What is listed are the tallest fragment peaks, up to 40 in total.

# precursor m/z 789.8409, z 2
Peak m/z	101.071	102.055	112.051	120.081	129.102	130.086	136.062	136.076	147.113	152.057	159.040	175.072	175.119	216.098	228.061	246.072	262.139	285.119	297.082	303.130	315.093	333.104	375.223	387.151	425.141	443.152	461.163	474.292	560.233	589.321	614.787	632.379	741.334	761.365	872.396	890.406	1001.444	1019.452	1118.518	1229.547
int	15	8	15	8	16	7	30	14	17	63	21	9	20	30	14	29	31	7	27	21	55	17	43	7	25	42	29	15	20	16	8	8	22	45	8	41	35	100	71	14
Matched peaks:
| m/z | ion |
|---|---|
| 147.113 | y1 |
| 262.139 | y2 |
| 375.223 | y3 |
| 474.292 | y4 |
| 589.321 | y5 |
| 761.365 | y7 |
| 890.406 | y8 |
| 1019.452 | y9 |
| 1118.518 | y10 |
| 159.040 | b1 |
| 246.072 | b2 |
| 333.104 | b3 |
| 461.163 | b4 |
| 560.233 | b5 |
| 129.102 | y1-H2O |
| 130.086 | y1-NH3 |
| 872.396 | y8-H2O |
| 1001.444 | y9-H2O |
| 1229.547 | y11-NH3 |
| 614.787 | y11-H2O++ |
| 228.061 | b2-H2O |
| 315.093 | b3-H2O |
| 443.152 | b4-H2O |
| 175.072 | SS internal |
| 216.098 | SQ internal |
| 285.119 | SSQ-H2O internal |
| 303.130 | SSQ internal |
| 387.151 | GDDV internal |
| 101.071 | imm. Q |
| 102.055 | imm. E |
Likeliest peptide: [Carbamyl]-DSSQVEEGDDVLDK
Est. probability: 0.99
Close rivals: n/a
Mods: carbamylation on the N-terminus
Formula: C62H99N17O31
Theoretical neutral mass: 1577.6693 Da
Precursor mass error: -1.3 ppm

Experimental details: The sample originates from Homo sapiens. Metastatic castration resistant prostate cancer tissues obtained at rapid autopsy were profiled by phosphoproteomics and integrated with mutational and transcriptomic data to infer activated kinases and signaling networks per patient. Patient pathway profiles were compared with prostate cancer cell lines such as 22Rv1. Sample conditions: method: Q Exactive. Proteolysis was carried out with trypsin. These are HCD spectra.